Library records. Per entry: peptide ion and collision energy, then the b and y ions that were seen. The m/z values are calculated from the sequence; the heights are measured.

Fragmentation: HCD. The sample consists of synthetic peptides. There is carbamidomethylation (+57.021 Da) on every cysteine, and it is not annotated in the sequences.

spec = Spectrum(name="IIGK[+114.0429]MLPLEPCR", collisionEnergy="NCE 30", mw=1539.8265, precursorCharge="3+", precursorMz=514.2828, productMz=[175.119, 216.605, 227.175, 335.150, 385.733, 386.195, 432.202, 434.260, 442.737, 508.257, 526.335, 561.245, 657.375, 657.836, 674.329, 714.379, 770.459, 771.382, 867.512, 884.466, 980.596, 1015.506], intensity=[70, 80, 160, 20, 20, 340, 629, 30, 10, 40, 10, 330, 210, 50, 240, 30, 140, 999, 20, 130, 20, 120], ann=["y1", "y3(2+)", "b2", "y2", "b6(2+)", "y6(2+)", "y3", "b7(2+)", "y7(2+)", "y8(2+)", "b4", "y4", "b5", "y10(2+)", "y5", "y11(2+)", "b6", "y6", "b7", "y7", "b8", "y8"])

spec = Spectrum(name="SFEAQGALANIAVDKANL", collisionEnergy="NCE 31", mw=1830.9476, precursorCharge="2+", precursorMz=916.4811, productMz=[235.108, 246.145, 364.150, 435.187, 445.277, 560.304, 563.246, 620.267, 659.372, 691.305, 730.409, 804.389, 843.493, 875.426, 957.536, 989.469, 1028.573, 1102.553, 1141.658, 1212.695, 1269.716, 1397.775, 1468.812], intensity=[999, 120, 889, 500, 410, 669, 190, 120, 390, 160, 639, 140, 260, 80, 320, 110, 480, 110, 290, 160, 579, 110, 90], ann=["b2", "y2", "b3", "b4", "y4", "y5", "b5", "b6", "y6", "b7", "y7", "b8", "y8", "b9", "y9", "b10", "y10", "b11", "y11", "y12", "y13", "y14", "y15"])

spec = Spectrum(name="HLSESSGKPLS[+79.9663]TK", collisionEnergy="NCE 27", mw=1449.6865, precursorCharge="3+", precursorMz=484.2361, productMz=[147.113, 248.160, 251.150, 313.151, 338.182, 413.706, 449.226, 467.225, 554.257, 625.296, 641.289, 698.310, 826.405], intensity=[430, 330, 999, 140, 140, 150, 170, 559, 270, 519, 390, 979, 160], ann=["y1", "y2", "b2", "y5(2+)", "b3", "b8(2+)", "y8(2+)", "b4", "b5", "y5", "b6", "b7", "b8"])

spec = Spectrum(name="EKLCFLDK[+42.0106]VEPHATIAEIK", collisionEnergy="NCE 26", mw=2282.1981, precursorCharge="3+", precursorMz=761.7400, productMz=[147.113, 258.145, 260.197, 371.229, 389.239, 441.756, 460.277, 490.282, 531.260, 538.776, 554.803, 588.310, 604.338, 674.408, 678.328, 689.390, 745.445, 746.904, 769.887, 791.412, 803.446, 805.406, 855.930, 876.980, 882.504, 906.439, 912.472, 947.990, 956.995, 979.557, 1012.512, 1013.538, 1069.054, 1076.544, 1108.600, 1175.613, 1207.668, 1304.656, 1377.774], intensity=[310, 180, 649, 460, 30, 120, 40, 829, 100, 30, 40, 50, 50, 100, 40, 330, 210, 370, 100, 50, 400, 130, 50, 519, 140, 130, 40, 190, 749, 799, 699, 999, 120, 150, 350, 90, 100, 190, 30], ann=["y1", "b2", "y2", "b3", "y3", "y8(2+)", "y4", "y9(2+)", "b4", "b8(2+)", "y10(2+)", "b9(2+)", "y11(2+)", "y6", "b5", "y12(2+)", "y7", "y13(2+)", "b12(2+)", "b6", "y14(2+)", "b13(2+)", "b14(2+)", "y15(2+)", "y8", "b7", "b15(2+)", "b16(2+)", "y16(2+)", "y9", "b17(2+)", "y17(2+)", "b18(2+)", "b8", "y10", "b9", "y11", "b10", "y12"])

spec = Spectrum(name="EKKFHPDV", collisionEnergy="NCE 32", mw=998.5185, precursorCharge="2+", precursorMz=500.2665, productMz=[118.086, 233.113, 330.166, 435.745, 441.727, 467.225, 533.308, 614.293, 670.367, 742.388], intensity=[30, 110, 999, 100, 310, 100, 20, 90, 250, 380], ann=["y1", "y2", "y3", "y7(2+)", "b7(2+)", "y4", "b4", "y5", "b5", "y6"])

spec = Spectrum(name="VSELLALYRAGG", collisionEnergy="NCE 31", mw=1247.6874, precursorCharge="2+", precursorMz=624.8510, productMz=[133.061, 187.108, 204.098, 316.150, 360.199, 429.234, 523.262, 542.318, 613.356, 636.346, 707.383, 820.468, 933.552, 1045.604, 1062.594, 1149.626], intensity=[10, 120, 20, 250, 120, 180, 380, 50, 50, 430, 999, 589, 180, 30, 90, 90], ann=["y2", "b2", "y3", "b3", "y4", "b4", "y5", "b5", "b6", "y6", "y7", "y8", "y9", "b9", "y10", "y11"])

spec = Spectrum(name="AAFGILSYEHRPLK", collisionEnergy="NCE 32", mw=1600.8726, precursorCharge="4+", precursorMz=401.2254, productMz=[143.081, 147.113, 260.197, 290.150, 325.708, 343.854, 347.171, 357.250, 390.230, 460.255, 471.761, 513.351, 515.277, 571.819, 573.340, 628.362, 650.410, 656.872, 779.452, 942.516, 1029.548, 1142.632], intensity=[250, 200, 70, 60, 280, 20, 310, 230, 160, 60, 350, 260, 999, 500, 30, 60, 649, 320, 430, 190, 310, 80], ann=["b2", "y1", "y2", "b3", "y5(2+)", "y8(3+)", "b4", "y3", "y6(2+)", "b5", "y7(2+)", "y4", "y8(2+)", "y9(2+)", "b6", "y10(2+)", "y5", "y11(2+)", "y6", "y7", "y8", "y9"])

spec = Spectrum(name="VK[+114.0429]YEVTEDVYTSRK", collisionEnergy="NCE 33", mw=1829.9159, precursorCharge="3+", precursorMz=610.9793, productMz=[147.113, 327.682, 342.214, 377.216, 390.246, 491.294, 505.277, 549.775, 599.309, 634.320, 654.357, 663.830, 733.388, 745.362, 753.425, 834.436, 866.431, 868.452, 997.495, 1078.505, 1098.543, 1197.611], intensity=[90, 90, 60, 40, 130, 509, 70, 70, 90, 190, 999, 40, 290, 210, 300, 130, 70, 410, 210, 150, 270, 110], ann=["y1", "y5(2+)", "b2", "y6(2+)", "y3", "y4", "b3", "y9(2+)", "y10(2+)", "b4", "y5", "y11(2+)", "b5", "y12(2+)", "y6", "b6", "y13(2+)", "y7", "y8", "b8", "y9", "y10"])